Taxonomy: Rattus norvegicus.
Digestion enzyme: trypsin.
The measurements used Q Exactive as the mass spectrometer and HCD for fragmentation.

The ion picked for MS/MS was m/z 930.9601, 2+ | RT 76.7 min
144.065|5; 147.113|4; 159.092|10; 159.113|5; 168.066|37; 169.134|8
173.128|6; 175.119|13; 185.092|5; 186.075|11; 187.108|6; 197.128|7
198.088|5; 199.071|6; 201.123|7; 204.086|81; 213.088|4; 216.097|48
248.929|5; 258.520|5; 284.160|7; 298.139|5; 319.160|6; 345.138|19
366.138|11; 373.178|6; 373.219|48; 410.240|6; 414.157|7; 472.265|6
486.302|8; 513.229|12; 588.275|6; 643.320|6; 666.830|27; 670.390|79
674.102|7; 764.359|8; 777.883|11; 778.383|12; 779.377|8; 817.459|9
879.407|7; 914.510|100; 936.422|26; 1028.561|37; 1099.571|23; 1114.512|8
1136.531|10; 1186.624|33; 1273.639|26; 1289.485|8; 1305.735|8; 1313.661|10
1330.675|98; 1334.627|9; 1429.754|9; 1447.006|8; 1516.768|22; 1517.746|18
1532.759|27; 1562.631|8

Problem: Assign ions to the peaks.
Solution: 175.12 y1, 373.22 y3, 486.30 y4, 670.39 y6, 817.46 y7, 914.51 y8, 1028.56 y9, 1186.62 y11, 1273.64 y12, 1330.68 y13, 1429.75 y14, 1516.77 y15, 216.10 b2, 345.14 b3, 1313.66 y13-NH3, 198.09 b2-H2O, 199.07 b2-NH3, 414.16 b4-H2O, 513.23 b5-H2O, 159.11 int. SV-CO, 173.13 int. SL-CO, 185.09 int. PS, 187.11 int. SV, 201.12 int. SL

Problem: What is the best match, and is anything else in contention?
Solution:
#1 SQESVGSSANPFPSLPTR: 99%